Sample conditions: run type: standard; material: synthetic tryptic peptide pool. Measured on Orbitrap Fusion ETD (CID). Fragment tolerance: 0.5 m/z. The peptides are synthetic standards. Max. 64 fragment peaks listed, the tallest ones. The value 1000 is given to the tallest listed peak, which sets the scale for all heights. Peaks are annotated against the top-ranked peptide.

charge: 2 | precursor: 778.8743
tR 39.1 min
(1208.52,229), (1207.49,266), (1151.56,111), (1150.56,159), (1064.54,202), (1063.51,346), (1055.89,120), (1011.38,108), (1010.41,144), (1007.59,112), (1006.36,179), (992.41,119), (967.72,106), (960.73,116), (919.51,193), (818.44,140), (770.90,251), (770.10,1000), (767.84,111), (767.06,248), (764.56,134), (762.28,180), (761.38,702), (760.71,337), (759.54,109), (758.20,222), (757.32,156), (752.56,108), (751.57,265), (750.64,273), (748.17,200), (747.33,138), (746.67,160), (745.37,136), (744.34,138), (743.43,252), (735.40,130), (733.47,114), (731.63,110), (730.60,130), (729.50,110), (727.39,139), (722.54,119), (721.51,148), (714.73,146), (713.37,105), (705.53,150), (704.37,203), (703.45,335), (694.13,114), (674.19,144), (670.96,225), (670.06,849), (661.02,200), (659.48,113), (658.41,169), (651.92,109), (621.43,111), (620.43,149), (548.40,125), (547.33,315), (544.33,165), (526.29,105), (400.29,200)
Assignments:
| m/z | ion |
|---|---|
| 400.29 | y4 |
| 547.33 | y5 |
| 548.40 | y5 isotope |
| 670.06 | y14++ |
| 703.45 | y7 |
| 770.10 | prec-H2O++ |
| 818.44 | y8 |
| 919.51 | y9 |
| 992.41 | b11-H2O |
| 1010.41 | b11 |
| 1011.38 | b11 isotope |
| 1063.51 | y11 |
| 1064.54 | y11 isotope |
| 1150.56 | y12 |
| 1151.56 | y12 isotope |
| 1207.49 | y13 |
| 1208.52 | y13 isotope |
Top candidate: FAMGSGSTDGVFGPVK (secure)
Elemental formula: C69H105N17O22S | Error: -0.0 ppm | Matched intensity: 38% | Bond coverage: 9 of 15 | Specificity: one end was not made by the enzyme | Order not fixed by the main ion series: F1-A2, G6-S7, G10-V11, G13-K16